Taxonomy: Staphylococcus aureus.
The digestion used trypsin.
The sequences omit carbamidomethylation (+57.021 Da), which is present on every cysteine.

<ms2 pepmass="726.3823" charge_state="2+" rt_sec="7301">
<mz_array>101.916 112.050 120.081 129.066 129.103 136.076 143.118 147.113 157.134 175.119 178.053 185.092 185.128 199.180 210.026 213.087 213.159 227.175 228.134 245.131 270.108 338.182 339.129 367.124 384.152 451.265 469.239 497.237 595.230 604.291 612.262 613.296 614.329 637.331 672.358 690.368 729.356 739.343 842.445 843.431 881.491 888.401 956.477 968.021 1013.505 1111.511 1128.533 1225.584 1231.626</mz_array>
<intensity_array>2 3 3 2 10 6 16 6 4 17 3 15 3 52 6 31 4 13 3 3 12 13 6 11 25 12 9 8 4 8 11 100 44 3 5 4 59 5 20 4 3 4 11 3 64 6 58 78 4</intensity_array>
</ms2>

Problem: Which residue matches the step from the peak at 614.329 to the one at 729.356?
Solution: Observed difference: 115.027. Matching residue: aspartate (D). Residue mass: 115.027.

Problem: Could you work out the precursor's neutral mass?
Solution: Neutral mass = 2 × (m/z − 1.00728) = 1450.750 Da.

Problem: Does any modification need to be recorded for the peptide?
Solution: No reportable modification.

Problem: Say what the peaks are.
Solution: {"y1": 175.119, "y2": 338.182, "y3": 451.265, "y4": 614.329, "y5": 729.356, "y6": 842.445, "y7": 956.477, "y8": 1013.505, "y9": 1128.533, "y10": 1225.584, "y10²⁺": 613.296, "b2": 227.175, "y9-NH3": 1111.511, "y10-H2O²⁺": 604.291, "a2": 199.180, "internal-PD-CO": 185.092, "internal-PD": 213.087, "internal-NI": 228.134, "internal-PDG": 270.108, "internal-PDGN": 384.152, "internal-PDGNI": 497.237, "internal-PDGNID": 612.262, "immonium Y": 136.076}

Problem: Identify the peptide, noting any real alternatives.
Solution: {"LLPDGNIDYLYR": "almost certain, 99%"}